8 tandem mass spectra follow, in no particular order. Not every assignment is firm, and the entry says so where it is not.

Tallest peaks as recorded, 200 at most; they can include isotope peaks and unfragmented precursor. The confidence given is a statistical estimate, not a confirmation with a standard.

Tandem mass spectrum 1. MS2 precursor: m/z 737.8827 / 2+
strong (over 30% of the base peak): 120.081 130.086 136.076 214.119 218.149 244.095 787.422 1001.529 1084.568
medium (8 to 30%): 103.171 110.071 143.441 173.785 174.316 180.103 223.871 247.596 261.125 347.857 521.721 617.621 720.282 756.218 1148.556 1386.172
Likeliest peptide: GGVIM[+15.9949]DVINAE[+14.0157]QAK (prob. 35%)
Measured neutral mass: 1473.751 Da
Peak annotations:
130.09	y1-17
214.12	b3
218.15	y2
787.42	y7
1001.53	y9
1084.57	y10-64
1148.56	y10

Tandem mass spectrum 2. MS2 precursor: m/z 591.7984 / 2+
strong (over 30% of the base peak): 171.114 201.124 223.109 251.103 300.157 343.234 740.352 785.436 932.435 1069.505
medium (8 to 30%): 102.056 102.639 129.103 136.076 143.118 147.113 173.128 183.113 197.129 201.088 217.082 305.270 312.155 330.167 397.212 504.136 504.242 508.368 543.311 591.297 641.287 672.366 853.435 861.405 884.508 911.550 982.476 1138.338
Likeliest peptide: unidentified
Measured neutral mass: 1181.582 Da

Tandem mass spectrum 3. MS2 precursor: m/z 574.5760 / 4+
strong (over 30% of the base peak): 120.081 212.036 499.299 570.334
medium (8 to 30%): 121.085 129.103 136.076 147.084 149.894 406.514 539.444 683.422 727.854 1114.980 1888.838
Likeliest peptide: FGAGNILLKPASEGTGVIAGGPVR[+14.0157] (prob. 35%)
Measured neutral mass: 2294.275 Da
Peak annotations:
120.08	imm(F)
121.09	imm(F) iso1
499.30	y5
570.33	y6
683.42	y7

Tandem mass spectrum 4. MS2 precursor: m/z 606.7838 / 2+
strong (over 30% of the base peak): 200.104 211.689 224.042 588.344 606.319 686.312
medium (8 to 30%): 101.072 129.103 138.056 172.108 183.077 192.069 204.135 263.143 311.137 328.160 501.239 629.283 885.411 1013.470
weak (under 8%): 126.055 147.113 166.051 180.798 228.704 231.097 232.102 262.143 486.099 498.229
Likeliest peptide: AQQAQGGAN[-17.0265]AEGK (prob. 70%)
Measured neutral mass: 1211.553 Da
Peak annotations:
101.07	imm(Q)
129.10	y1-18
147.11	y1
172.11	a2
183.08	b2-17
200.10	b2
204.14	y2
311.14	b3-17
328.16	b3
498.23	y11-18^2
501.24	y5
629.28	y7
686.31	y8
885.41	y10
1013.47	y11

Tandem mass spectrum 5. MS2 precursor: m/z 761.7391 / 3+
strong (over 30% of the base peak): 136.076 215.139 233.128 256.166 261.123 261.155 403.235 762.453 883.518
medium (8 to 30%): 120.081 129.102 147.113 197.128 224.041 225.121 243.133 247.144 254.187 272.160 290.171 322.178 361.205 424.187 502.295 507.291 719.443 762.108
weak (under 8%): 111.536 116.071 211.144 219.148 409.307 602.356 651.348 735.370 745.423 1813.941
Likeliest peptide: ELPYYPLTQSHAPAIQLAE[+14.0157]K (prob. 40%)
Measured neutral mass: 2282.195 Da
Peak annotations:
129.10	y1-18
136.08	imm(Y)
147.11	y1
215.14	a2
225.12	b2-18
243.13	b2
272.16	y2-18
290.17	y2
322.18	b3-18
361.21	y3
424.19	internal PYY
602.36	y5
735.37	internal PYYPLT
883.52	y8

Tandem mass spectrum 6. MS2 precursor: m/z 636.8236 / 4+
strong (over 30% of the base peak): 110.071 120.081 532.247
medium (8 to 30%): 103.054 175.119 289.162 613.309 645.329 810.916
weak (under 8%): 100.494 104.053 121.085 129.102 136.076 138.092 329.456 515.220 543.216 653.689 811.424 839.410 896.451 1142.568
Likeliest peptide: LSQHFISDLTHLLDMFINENR via the M+1 peak (prob. 90%)
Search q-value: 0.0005 | Protein: 3'-5' exonuclease DinG (dinG, P54394) | Location: 184-204 | Measured neutral mass: 2543.265 Da (M+1 peak)
Peak annotations:
104.05	imm(M)
110.07	imm(H)
120.08	imm(F)
121.09	imm(F) iso1
175.12	y1
289.16	y2
515.22	y4-17
532.25	y4
613.31	b5
645.33	y5
810.92	b14^2
811.42	b14^2 iso1

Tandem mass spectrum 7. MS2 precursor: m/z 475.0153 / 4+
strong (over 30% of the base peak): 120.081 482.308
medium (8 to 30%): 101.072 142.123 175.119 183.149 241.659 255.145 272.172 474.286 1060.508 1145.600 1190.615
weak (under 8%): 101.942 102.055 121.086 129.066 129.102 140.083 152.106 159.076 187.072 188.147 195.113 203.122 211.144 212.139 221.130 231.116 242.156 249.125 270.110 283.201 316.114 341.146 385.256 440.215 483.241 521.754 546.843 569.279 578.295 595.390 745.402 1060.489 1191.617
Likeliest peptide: VMRETKGEELQLPLPR via the M+1 peak (prob. 99%)
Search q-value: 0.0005 | Protein: Aspartate--tRNA(Asp/Asn) ligase (aspS, O32038) | Location: 261-276 | Measured neutral mass: 1896.032 Da (M+1 peak)
Peak annotations:
101.07	imm(Q)
102.06	imm(E)
159.08	internal GE-28
175.12	y1
183.15	internal LP-28
187.07	internal GE
203.12	a2
211.14	internal LP
231.12	b2
241.66	y4^2
255.15	y2-17
272.17	y2
316.11	internal GEE
385.26	y3
482.31	y4
521.75	b9-18^2
578.30	b10-18^2
595.39	y5
745.40	b6
1060.51	b9

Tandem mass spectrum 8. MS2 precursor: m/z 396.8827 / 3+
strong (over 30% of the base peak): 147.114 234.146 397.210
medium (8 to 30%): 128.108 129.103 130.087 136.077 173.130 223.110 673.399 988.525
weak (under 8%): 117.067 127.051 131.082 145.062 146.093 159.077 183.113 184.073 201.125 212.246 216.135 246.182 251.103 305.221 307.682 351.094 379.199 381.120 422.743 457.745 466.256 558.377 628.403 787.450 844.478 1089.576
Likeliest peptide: VTGSGNN[+0.9840]GRVVK (prob. 99%)
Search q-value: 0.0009 | Protein: Dihydrolipoyllysine-residue acetyltransferase component of pyruvate dehydrogenase complex (pdhC, P21883) | Location: 160-171 | Measured neutral mass: 1187.626 Da
Peak annotations:
117.07	internal GS-28
127.05	internal GS-18
129.10	y1-18
130.09	y1-17
131.08	internal TG-28
145.06	internal GS
147.11	y1
159.08	internal TG
173.13	y3^2
183.11	b2-18
201.13	b2
246.18	y2
422.74	y8^2
457.75	y9-17^2
466.26	y9^2
558.38	y5
673.40	y6
787.45	y7
844.48	y8
988.53	y10
1089.58	y11

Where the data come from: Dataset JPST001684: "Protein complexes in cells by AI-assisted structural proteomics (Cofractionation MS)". The origin of the sample is Bacillus subtilis subsp. subtilis str. 168. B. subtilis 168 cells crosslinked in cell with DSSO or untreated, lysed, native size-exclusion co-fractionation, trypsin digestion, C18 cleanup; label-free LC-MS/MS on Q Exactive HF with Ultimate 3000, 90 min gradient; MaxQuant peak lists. Proteins were subjected to digestion with trypsin.